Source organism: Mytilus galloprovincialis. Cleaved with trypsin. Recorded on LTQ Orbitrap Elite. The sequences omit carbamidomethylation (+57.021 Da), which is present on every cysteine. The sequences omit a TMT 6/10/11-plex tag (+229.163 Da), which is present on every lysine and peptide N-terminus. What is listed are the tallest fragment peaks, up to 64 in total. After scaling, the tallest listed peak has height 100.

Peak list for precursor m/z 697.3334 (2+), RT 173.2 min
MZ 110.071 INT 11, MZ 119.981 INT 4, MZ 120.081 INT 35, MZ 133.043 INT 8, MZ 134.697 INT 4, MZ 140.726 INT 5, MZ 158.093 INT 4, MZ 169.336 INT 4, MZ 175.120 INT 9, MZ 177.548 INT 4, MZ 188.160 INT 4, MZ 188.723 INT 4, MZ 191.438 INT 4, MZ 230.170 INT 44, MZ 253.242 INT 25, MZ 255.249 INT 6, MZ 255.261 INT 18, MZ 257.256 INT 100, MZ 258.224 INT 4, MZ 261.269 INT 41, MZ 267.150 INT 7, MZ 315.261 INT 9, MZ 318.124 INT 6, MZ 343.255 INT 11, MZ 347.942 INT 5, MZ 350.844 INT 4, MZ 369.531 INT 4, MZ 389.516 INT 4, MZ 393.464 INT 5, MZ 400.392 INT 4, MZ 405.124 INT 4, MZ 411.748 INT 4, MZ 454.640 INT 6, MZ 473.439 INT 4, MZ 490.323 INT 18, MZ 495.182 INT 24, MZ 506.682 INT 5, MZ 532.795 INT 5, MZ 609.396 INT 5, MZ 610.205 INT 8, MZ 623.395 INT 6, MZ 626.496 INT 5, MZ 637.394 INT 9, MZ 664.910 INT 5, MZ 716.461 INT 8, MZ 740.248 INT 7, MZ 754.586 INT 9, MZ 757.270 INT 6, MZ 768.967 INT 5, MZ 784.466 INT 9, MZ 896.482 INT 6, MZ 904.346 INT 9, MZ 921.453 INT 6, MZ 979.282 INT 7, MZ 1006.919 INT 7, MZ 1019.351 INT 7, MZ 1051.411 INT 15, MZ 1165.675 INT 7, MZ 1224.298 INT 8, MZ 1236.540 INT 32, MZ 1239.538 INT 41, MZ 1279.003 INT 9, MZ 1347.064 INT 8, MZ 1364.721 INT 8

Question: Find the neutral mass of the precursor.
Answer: Neutral mass = 2 × (m/z − 1.00728) = 1392.652 Da.

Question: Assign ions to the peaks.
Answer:
120.081 → Imm-F
133.043 → Imm-C(cam)
158.093 → y(1)-NH3
175.120 → y(1)
230.170 → whole tag
315.261 → a(1)
318.124 → y(2)-NH3
343.255 → b(1)
490.323 → b(2)
495.182 → y(3)
609.396 → a(3)
610.205 → y(4)
637.394 → b(3)
740.248 → y(5)-NH3
757.270 → y(5)
784.466 → b(4)
904.346 → y(6)
1051.411 → y(7)

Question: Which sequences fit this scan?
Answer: LFFFDCCR
Confidence: 99%